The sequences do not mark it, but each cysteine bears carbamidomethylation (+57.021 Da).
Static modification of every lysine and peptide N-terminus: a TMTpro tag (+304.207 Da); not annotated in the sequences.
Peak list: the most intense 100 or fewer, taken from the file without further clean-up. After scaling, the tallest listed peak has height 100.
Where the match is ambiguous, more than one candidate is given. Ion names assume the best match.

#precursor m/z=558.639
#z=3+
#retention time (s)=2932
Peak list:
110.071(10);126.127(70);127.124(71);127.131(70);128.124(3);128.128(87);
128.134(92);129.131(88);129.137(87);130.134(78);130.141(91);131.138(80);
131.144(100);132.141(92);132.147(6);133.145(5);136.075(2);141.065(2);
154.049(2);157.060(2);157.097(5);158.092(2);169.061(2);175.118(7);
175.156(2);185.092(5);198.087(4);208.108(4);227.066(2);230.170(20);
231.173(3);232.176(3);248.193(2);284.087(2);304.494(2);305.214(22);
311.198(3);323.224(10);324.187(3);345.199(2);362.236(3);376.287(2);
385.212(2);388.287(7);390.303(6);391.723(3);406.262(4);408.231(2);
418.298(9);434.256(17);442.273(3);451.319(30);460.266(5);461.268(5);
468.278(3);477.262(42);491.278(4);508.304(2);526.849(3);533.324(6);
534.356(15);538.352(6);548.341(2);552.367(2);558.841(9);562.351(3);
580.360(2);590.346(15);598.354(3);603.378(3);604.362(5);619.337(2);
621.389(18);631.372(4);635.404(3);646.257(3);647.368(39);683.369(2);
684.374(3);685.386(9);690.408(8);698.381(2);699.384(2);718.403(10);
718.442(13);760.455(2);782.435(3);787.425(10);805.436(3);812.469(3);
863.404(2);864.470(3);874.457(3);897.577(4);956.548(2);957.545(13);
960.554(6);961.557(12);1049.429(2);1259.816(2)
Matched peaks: 451.319 is y1 +K | 598.354 is y2 +M(+15.99) | 685.386 is y3 +S | 782.435 is y4 +P | 391.723 is y4++ | 362.236 is b1 +G | 477.262 is b2 +D | 590.346 is b3 +L | 647.368 is b4 +G | 718.403 is b5 +A | 805.436 is b6 +S | 534.356 is y2-CH4SO | 621.389 is y3-CH4SO | 718.442 is y4-CH4SO | 787.425 is b6-H2O | 874.457 is b7-H2O | 562.351 is a3 | 690.408 is a5 | 305.214 is whole tag | 126.127 is tag reporter | 127.124 is tag reporter | 127.131 is tag reporter | 128.124 is tag reporter | 128.128 is tag reporter | 128.134 is tag reporter | 129.131 is tag reporter | 129.137 is tag reporter | 130.134 is tag reporter | 130.141 is tag reporter | 131.138 is tag reporter | 131.144 is tag reporter | 132.141 is tag reporter | 132.147 is tag reporter | 133.145 is tag reporter
Likeliest peptide: GDLGASSPSM(+15.99)K
Match probability: 0.99
Monoisotopic mass: 1672.8951 Da | Cleavages seen: 10 of 10 | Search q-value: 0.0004 | Precursor neutral mass: 1672.895 Da | Order taken from the database: none

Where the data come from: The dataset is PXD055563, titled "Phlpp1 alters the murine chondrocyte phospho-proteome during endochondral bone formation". Organism(s): Mus musculus. Experimental condition: material: chondrocytes; extract: total protein (unenriched); fraction: 03. Enzyme used for proteolysis: trypsin. MS/MS acquired on Orbitrap Fusion Lumos.